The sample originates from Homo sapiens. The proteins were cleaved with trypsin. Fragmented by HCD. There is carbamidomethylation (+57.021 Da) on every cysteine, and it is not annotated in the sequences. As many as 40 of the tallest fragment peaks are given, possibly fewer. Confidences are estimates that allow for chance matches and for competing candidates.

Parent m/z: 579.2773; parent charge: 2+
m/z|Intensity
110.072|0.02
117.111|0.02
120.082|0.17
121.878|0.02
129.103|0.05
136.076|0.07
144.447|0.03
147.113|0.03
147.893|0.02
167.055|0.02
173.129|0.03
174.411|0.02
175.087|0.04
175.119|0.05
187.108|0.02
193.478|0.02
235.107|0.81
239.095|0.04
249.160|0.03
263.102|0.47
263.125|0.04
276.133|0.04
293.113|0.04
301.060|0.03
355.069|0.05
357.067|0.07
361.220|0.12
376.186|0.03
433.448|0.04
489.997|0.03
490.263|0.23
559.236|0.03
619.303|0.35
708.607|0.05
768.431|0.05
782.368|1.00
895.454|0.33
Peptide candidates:
1. DFIYEQ(deam)VSR	0.99
Mods: deamidation on Q6
Error: -0.0 ppm
Explained intensity: 82%
Cleavages seen: 6 of 8
Protein's organism: Homo sapiens
Precursor neutral mass: 1156.540 Da
Residues whose order the peaks leave open: D1-F2, V7-S8
Annotated peaks:
| m/z | ion |
|---|---|
| 120.082 | Imm-F |
| 136.076 | Imm-Y |
| 175.119 | y1 |
| 187.108 | int. VS |
| 235.107 | a2 |
| 263.102 | b2 |
| 293.113 | int. YE |
| 361.220 | y3 |
| 376.186 | b3 |
| 490.263 | y4 |
| 619.303 | y5 |
| 782.368 | y6 |
| 895.454 | y7 |